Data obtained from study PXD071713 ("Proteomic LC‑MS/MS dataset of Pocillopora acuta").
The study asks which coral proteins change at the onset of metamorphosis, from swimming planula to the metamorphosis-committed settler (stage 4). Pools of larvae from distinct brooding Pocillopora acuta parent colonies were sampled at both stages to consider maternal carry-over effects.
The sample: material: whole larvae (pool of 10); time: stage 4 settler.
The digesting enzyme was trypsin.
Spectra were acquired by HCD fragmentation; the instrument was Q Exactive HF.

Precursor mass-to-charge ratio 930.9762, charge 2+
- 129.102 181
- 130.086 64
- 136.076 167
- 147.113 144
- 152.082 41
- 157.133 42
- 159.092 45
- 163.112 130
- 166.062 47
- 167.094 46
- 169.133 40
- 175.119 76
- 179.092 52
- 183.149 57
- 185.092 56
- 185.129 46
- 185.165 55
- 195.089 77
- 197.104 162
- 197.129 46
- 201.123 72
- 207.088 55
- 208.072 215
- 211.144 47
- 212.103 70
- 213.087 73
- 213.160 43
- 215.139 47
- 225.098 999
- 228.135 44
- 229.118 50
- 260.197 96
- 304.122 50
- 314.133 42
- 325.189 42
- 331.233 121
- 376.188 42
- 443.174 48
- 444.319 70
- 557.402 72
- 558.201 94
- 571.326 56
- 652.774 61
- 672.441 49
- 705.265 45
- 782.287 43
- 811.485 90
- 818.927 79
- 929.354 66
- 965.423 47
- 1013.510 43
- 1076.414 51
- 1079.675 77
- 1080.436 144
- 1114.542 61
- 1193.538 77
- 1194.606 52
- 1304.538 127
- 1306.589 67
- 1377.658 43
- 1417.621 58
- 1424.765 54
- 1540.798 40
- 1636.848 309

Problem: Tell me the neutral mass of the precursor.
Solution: A neutral mass of 1859.938 Da follows from (m/z − 1.00728) × 2.

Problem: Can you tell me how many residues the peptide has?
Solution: Number of residues: 16.

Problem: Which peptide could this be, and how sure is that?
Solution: SHPDTEDFFLDIIALK
Conf.: 0.99

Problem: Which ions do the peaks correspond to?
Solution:
  147.113 y1
  260.197 y2
  331.233 y3
  444.319 y4
  557.402 y5
  1424.765 y12
  1636.848 y14
  818.927 y14++
  225.098 b2
  782.287 b7
  929.354 b8
  1304.538 b11
  652.774 b11++
  1417.621 b12
  129.102 y1-H2O
  130.086 y1-NH3
  207.088 b2-H2O
  197.104 a2
  157.133 int. IA-CO
  185.092 int. PD-CO
  185.129 int. IA
  201.123 int. LD-CO
  213.087 int. PD
  229.118 int. LD
  314.133 int. PDT
  376.188 int. FLD
  443.174 int. PDTE
  558.201 int. PDTED

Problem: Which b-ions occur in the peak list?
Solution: b2, b7, b8, b11 and b12.

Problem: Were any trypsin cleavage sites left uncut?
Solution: It has none.

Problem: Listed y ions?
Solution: y1, y2, y3, y4, y5, y12 and y14.

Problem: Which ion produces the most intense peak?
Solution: That's b2 at m/z 225.098, in other words the first 2 residues (SH), charge 1+.